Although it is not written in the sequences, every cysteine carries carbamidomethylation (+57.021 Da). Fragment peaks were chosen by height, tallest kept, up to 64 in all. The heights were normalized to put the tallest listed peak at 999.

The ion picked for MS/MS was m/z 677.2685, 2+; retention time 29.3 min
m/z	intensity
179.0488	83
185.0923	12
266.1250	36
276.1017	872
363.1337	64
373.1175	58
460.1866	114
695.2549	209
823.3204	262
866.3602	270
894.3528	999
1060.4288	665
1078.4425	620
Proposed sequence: HQGPCDQAPSPC
Assignment confidence: 99%
Mods: only the fixed ones
Molecular formula: C53H80N18O20S2
Calculated monoisotopic mass: 1352.5238 Da
Share of listed intensity explained: 100%
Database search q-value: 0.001
Protein's organism: Homo sapiens
Specificity: one end was not made by the enzyme
Peaks accounted for:
179.0488	83	y1
185.0923	12	int(PS)
266.1250	36	b2
276.1017	872	y2
363.1337	64	y3
373.1175	58	int(PCD)
460.1866	114	y4
695.2549	209	b6
823.3204	262	b7
866.3602	270	a8
894.3528	999	b8
1060.4288	665	b10-H2O
1078.4425	620	b10

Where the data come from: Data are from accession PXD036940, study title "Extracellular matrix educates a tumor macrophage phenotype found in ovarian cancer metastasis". Organism of origin: Homo sapiens. Recorded for this sample: clinical group: ovarian cancer metastasis; extract: ECM enrichment, urea solubilization, trypsin digest. Proteolysis: trypsin. Instrument of acquisition: Q Exactive.